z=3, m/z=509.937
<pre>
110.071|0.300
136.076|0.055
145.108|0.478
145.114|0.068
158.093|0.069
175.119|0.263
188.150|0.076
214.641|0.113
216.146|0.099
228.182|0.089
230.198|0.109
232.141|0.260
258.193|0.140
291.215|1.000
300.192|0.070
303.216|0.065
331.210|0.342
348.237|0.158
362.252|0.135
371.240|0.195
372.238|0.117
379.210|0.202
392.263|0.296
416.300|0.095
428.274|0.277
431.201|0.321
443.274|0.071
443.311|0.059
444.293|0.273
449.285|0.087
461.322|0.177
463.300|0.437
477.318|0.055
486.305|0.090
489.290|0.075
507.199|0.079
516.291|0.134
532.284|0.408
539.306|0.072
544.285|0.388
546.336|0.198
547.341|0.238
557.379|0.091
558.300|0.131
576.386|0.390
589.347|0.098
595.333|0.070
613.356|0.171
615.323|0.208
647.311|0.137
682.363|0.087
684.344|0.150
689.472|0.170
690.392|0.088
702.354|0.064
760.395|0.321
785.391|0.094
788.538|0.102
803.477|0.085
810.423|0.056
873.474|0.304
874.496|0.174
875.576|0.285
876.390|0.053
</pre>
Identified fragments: 145.11 is tag ion, 110.07 is immonium H, 175.12 is y1+, 232.14 is b1+, 379.21 is b2+, 371.24 is y3+, 589.35 is b4+, 682.36 is y6+, 595.33 is y5+, 158.09 is y1-NH3+, 810.42 is y7+
Interpretation: (itraq4)-SFPIEQSSHPVR, highly likely, 90%
PTMs: an iTRAQ 4-plex tag on the N-terminus; Intensity explained: 18%; From protein: WD repeat-containing protein 13 (Wdr13, Q91V09); Residues: 398-409; Protein's organism: Mus musculus; Order not shown by the fragments: P3-I4, S8-H9, P10-V11

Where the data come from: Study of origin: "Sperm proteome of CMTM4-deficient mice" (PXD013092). Taxonomy: Mus musculus. Sample details: material: sperm; itraq mix: Cmtm4 knockout and wild type. Proteins were cut into peptides with trypsin. Instrument of acquisition: Q Exactive.